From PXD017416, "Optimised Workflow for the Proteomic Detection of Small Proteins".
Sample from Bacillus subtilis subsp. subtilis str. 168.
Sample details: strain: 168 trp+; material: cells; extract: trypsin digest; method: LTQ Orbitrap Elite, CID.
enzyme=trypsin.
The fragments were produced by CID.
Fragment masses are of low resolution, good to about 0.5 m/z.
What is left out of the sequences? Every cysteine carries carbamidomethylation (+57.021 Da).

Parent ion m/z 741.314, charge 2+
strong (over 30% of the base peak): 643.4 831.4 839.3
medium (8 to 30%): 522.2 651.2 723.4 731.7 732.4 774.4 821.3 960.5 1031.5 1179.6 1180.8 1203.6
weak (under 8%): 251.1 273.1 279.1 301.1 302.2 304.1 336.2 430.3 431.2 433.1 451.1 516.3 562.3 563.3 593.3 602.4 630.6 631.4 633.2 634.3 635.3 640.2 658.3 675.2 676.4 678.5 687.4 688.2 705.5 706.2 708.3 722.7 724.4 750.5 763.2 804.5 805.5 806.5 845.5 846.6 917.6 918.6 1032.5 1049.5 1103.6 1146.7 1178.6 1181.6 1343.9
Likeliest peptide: DYGDAEGMPLEER
Estimated confidence: 0.99
Lower-ranked matches: none in contention
Formula: C61H92N16O25S; Bonds covered: 9 of 12; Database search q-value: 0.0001; From protein: Uncharacterized phosphatase PhoE (phoE, O07617); Location: 84-96; Taxon: Bacillus subtilis; Measured neutral mass: 1480.613 Da
Peak labels:
- 251.1: a2
- 279.1: b2
- 304.1: y2
- 336.2: b3
- 451.1: b4
- 516.3: y9^2+
- 522.2: b5
- 602.4: y11^2+
- 633.2: b6-18
- 643.4: y5
- 651.2: b6
- 708.3: b7
- 732.4: precursor-18^2+
- 774.4: y6
- 821.3: b8-18
- 831.4: y7
- 839.3: b8
- 960.5: y8
- 1031.5: y9
- 1032.5: y9 isotope
- 1049.5: b10
- 1146.7: y10
- 1203.6: y11